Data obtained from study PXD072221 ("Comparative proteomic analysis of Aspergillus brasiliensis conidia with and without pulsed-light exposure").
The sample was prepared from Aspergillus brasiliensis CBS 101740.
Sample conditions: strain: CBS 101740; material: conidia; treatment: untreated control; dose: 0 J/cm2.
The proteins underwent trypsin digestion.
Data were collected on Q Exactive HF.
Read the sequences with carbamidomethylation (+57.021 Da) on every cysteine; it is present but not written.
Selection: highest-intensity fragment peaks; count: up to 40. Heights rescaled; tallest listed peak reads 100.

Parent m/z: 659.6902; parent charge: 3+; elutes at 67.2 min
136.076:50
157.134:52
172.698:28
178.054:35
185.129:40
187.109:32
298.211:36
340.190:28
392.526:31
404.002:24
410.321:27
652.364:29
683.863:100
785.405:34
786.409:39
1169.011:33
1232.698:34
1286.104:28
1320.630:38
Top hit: ALIAGGGAPEIEIAHALAM(+15.99)R - about even
Peaks accounted for:
157.134: a2
185.129: b2
298.211: b3
683.863: y12²⁺
785.405: y7